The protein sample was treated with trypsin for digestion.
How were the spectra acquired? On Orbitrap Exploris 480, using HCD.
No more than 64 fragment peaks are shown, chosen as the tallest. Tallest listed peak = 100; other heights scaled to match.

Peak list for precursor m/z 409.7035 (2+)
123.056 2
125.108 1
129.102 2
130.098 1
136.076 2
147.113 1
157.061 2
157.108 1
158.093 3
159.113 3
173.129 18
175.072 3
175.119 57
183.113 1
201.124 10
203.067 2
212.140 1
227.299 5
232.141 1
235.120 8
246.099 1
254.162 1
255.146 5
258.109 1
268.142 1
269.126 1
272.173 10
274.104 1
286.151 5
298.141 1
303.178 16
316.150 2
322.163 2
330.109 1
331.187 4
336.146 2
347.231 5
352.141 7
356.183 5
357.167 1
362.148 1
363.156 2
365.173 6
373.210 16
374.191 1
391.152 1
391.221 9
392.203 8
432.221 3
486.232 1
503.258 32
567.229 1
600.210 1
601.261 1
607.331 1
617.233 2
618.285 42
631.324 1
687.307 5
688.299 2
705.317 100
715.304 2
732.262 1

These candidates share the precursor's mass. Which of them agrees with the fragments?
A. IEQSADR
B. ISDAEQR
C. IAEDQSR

Selected: B, ISDAEQR.

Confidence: firm
Fragment matches: 175.119 y1 | 303.178 y2 | 432.221 y3 | 503.258 y4 | 618.285 y5 | 705.317 y6 | 201.124 b2 | 316.150 b3 | 157.108 y1-H2O | 158.093 y1-NH3 | 286.151 y2-NH3 | 486.232 y4-NH3 | 601.261 y5-NH3 | 687.307 y6-H2O | 183.113 b2-H2O | 298.141 b3-H2O | 173.129 a2 | 175.072 SD-CO internal | 203.067 SD internal | 258.109 EQ internal | 274.104 SDA internal